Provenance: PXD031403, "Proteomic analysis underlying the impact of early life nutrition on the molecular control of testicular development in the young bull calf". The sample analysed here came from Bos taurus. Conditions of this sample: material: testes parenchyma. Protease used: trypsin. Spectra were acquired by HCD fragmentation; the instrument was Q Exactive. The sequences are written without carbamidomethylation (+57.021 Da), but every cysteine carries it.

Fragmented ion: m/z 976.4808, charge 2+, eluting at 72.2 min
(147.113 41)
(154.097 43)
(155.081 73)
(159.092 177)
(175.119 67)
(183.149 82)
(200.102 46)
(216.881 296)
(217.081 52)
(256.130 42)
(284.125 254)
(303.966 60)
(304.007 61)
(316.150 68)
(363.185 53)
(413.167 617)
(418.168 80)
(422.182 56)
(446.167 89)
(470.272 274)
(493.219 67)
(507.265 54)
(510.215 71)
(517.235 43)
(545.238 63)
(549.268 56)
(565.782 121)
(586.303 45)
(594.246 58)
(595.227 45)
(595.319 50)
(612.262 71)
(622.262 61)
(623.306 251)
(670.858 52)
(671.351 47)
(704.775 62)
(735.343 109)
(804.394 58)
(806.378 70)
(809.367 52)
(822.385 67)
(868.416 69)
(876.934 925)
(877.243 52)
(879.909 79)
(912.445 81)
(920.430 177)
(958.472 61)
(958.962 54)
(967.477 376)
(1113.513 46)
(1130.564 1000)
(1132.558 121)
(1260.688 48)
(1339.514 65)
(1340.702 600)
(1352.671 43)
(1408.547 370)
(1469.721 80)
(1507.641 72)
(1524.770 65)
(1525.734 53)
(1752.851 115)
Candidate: QAPGEEPIPLGQLEASCR - high
PTMs: only the fixed ones; Molecular formula: C82H134N24O29S; Precursor error: +0.1 ppm; Bond coverage: 11 of 17; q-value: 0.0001; Protein: Dipeptidase 1 (DPEP1, Q3SZM7); Position in protein: 361-378; Species: Bos taurus; Neutral mass: 1950.947 Da; Residues the ladder does not order: P3-E5, P7-I8, P9-L10, G11-Q12, S16-C17
Fragment assignments:
1130.564,y10
876.934,y16²⁺
413.167,internal-PGEE
1340.702,y12
967.477,prec-H2O²⁺
284.125,internal-PGE
623.306,internal-PGEEPI
920.430,y8
565.782,y10²⁺
1752.851,y16
735.343,y6
912.445,y17²⁺
1469.721,y13
155.081,internal-PG
612.262,b6
868.416,y16-NH3²⁺
493.219,y4
175.119,y1
822.385,b8
622.262,y5
594.246,b6-H2O
804.394,b8-H2O
422.182,y3
670.858,y12²⁺
200.102,b2
595.227,b6-NH3